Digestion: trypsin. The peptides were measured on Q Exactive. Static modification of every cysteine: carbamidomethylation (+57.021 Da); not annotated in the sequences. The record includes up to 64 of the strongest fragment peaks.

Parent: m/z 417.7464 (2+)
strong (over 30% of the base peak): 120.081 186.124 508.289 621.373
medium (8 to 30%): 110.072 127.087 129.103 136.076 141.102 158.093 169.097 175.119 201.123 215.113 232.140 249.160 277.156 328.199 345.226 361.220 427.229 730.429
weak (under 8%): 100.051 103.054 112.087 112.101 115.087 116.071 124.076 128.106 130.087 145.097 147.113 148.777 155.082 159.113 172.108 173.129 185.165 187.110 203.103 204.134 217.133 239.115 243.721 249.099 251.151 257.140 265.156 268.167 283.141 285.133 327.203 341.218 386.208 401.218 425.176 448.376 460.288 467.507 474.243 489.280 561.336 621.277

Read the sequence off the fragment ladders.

A neutral mass of 833.478 Da follows from the precursor at m/z 417.7464 with charge 2+.

y series (read from the C-terminus; start 19.018, water plus a proton):
y1 175.119: +156.101 = R
y2 232.140: +57.021 = G
y3 345.226: +113.086 = L/I
y4 508.289: +163.063 = Y
y5 621.373: +113.084 = L/I
From the last y ion to the intact peptide (MH+): 213.11 = a mass that would fit G + R, or N + V

These singly charged ions give only part of the sequence: [gap 213.11]LYLGR. L stands for leucine or isoleucine, which have the same mass.

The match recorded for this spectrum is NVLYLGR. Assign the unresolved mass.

- NV: calculated 213.111, observed 213.11
Peptide mass: 833.476 Da (calculated).

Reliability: confident, 98%
Labelled peaks: 112.087 [imm(R-NH3)]; 136.076 [imm(Y)]; 158.093 [y_1-NH3]; 175.119 [y_1]; 186.124 [a_2]; 215.113 [y_2-NH3]; 232.140 [y_2]; 249.160 [LY-CO internal]; 277.156 [LY internal]; 327.203 [b_3]; 328.199 [y_3-NH3]; 345.226 [y_3]; 508.289 [y_4]; 621.373 [y_5]